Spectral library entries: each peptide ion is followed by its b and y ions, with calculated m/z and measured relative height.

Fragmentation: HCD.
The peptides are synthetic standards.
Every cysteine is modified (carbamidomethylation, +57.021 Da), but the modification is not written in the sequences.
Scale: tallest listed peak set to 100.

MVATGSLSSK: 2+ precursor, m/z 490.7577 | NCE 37
849.468 | 18.0 y9
750.399 | 100.0 y8
679.362 | 45.7 y7
578.314 | 46.3 y6
521.293 | 14.1 y5
434.261 | 23.8 y4
321.177 | 66.4 y3
302.153 | 8.6 b3
234.145 | 24.6 y2
231.116 | 54.3 b2
147.113 | 14.5 y1

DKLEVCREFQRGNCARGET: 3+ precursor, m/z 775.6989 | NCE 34
1030.499 | 28.6 b8
932.433 | 21.9 b15^2
864.363 | 52.5 y8
816.899 | 22.2 b13^2
759.878 | 13.9 b12^2
745.355 | 69.2 b6
731.367 | 64.1 b11^2
712.820 | 31.2 y12^2
653.316 | 11.0 b10^2
648.299 | 74.4 y11^2
533.268 | 11.0 y5
510.736 | 9.1 y9^2
486.256 | 30.4 b4
357.213 | 74.8 b3
244.129 | 100.0 b2
120.066 | 37.7 y1

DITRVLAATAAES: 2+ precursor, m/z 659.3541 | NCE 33
1212.658 | 4.4 b12
1089.590 | 2.9 y11
1083.616 | 98.0 b11
1012.579 | 100.0 b10
941.541 | 73.7 b9
840.494 | 90.2 b8
769.457 | 63.6 b7
698.420 | 66.8 b6
585.336 | 16.2 b5
542.311 | 2.6 b11^2
506.793 | 14.9 b10^2
486.267 | 14.8 b4
478.214 | 4.8 y5
471.274 | 48.5 b9^2
420.751 | 27.3 b8^2
385.232 | 25.2 b7^2
377.167 | 5.5 y4
349.713 | 5.1 b6^2
330.166 | 1.2 b3
306.130 | 11.8 y3
235.092 | 28.8 y2
229.118 | 19.3 b2
106.050 | 19.8 y1

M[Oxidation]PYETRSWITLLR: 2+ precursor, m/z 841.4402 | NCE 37
888.530 | 40.9 y7
767.922 | 36.7 y12^2
615.419 | 14.3 y5
573.343 | 52.3 y9^2
522.819 | 10.3 y8^2
502.335 | 18.7 y4
401.287 | 8.5 y3
288.203 | 9.1 y2
175.119 | 100.0 y1

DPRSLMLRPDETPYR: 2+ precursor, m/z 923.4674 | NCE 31
1181.609 | 0.9 b10
1066.583 | 4.4 b9
865.954 | 100.0 y14^2
817.428 | 0.6 y13^2
665.325 | 6.2 y5
536.283 | 2.9 y4
533.795 | 0.7 b9^2
435.235 | 0.5 y3
175.119 | 1.8 y1

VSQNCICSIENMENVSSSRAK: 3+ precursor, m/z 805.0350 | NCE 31
1711.774 | 12.1 y15
1551.743 | 16.8 y14
1464.711 | 6.2 y13
1351.627 | 39.8 y12
1222.584 | 31.5 y11
1157.515 | 11.6 y20^2
1108.542 | 23.3 y10
1098.478 | 10.5 b19^2
1062.471 | 10.4 b9
1049.969 | 33.7 y18^2
992.948 | 25.7 y17^2
977.501 | 42.1 y9
912.933 | 20.5 y16^2
856.391 | 61.9 y15^2
848.458 | 61.1 y8
776.375 | 25.4 y14^2
734.416 | 24.8 y7
732.859 | 10.6 y13^2
702.324 | 11.0 b6
676.317 | 14.7 y12^2
635.347 | 100.0 y6
611.796 | 7.7 y11^2
589.240 | 9.7 b5
554.774 | 6.5 y10^2
548.315 | 19.6 y5
489.254 | 6.3 y9^2
461.283 | 9.0 y4
429.209 | 8.4 b4
315.166 | 6.0 b3
187.108 | 24.5 b2
147.113 | 19.5 y1

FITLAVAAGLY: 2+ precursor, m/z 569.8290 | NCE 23
957.577 | 67.5 b10
844.493 | 62.7 b9
295.165 | 25.0 y2
261.160 | 11.3 b2
182.081 | 100.0 y1

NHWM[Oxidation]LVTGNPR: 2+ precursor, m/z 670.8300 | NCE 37
1089.551 | 25.6 y9
756.436 | 41.1 y7
643.352 | 40.8 y6
544.284 | 34.8 y5
443.236 | 20.3 y4
438.188 | 8.1 b3
272.172 | 8.6 y2
252.109 | 100.0 b2
175.119 | 61.7 y1